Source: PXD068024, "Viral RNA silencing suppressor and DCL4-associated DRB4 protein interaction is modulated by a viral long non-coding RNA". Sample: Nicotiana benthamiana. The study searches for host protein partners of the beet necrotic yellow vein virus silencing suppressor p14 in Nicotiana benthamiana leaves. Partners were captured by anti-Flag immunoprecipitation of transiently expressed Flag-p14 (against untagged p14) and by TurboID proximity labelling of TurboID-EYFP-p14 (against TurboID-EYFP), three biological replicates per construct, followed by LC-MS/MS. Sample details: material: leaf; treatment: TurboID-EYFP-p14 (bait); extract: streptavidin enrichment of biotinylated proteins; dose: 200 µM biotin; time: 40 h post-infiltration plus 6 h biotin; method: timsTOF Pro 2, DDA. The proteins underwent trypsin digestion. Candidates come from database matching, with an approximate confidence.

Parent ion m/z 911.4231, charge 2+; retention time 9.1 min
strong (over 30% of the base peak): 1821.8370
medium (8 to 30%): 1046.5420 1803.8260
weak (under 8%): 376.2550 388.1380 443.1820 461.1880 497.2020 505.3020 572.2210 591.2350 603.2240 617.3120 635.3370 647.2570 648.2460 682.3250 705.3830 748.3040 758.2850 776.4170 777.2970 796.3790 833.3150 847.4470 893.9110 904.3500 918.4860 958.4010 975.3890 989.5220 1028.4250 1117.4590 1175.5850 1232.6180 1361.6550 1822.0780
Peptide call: ETTEEGEGAAAAAEETKK 0.99
PTMs: none | Molecular formula: C73H120N20O34 | Error: +2.2 ppm | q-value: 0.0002
Interpreted peaks: 376.2550 y3, 443.1820 b4-H2O, 461.1880 b4, 505.3020 y4, 572.2210 b5-H2O, 617.3120 y5-NH3, 647.2570 b6, 705.3830 y6, 758.2850 b7-H2O, 776.4170 y7, 796.3790 y16++, 833.3150 b8, 847.4470 y8, 904.3500 b9, 918.4860 y9, 975.3890 b10, 989.5220 y10, 1028.4250 b11-H2O, 1046.5420 y11, 1117.4590 b12, 1175.5850 y12, 1232.6180 y13, 1361.6550 y14, 1821.8370 prec